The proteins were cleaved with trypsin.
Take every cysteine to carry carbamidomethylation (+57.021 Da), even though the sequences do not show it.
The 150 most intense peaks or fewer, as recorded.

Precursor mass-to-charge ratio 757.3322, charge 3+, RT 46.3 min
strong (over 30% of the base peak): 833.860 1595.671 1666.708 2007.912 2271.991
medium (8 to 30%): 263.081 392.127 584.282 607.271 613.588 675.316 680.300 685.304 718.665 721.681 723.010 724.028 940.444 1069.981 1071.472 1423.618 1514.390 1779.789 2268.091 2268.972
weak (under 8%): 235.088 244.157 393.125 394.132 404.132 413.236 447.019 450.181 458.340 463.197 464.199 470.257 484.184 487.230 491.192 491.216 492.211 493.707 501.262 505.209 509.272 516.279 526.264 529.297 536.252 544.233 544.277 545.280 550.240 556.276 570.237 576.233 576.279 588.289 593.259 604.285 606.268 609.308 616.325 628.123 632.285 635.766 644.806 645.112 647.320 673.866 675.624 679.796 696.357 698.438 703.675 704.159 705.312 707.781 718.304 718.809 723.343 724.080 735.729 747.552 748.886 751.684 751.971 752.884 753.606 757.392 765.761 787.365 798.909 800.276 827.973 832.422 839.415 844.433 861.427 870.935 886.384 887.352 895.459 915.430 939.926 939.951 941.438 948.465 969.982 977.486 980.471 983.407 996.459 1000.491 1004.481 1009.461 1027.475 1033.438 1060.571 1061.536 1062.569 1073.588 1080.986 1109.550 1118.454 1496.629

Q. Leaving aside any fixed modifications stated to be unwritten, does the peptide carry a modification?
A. No, none.

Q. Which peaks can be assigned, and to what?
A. y3 +DCR = 450.181, y5 +GV = 606.268, y12 = 1423.618, y14 +GD = 1595.671, y15 +A = 1666.708, y15²⁺ = 833.860, y16 +L = 1779.789, y17²⁺ +V = 939.926, y18 +E = 2007.912, y19²⁺ +M = 1069.981, b3 +MME = 392.127, b4 +V = 491.192, b5 +L = 604.285, b6 +A = 675.316, b10 = 1033.438, a2 = 235.088, a6 = 647.320, EVLA internal = 413.236

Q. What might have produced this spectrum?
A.
1. MMEVLAGDADLKCETGVDCR	almost certain, 99%

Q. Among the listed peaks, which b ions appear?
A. b3, b4, b5, b6 and b10.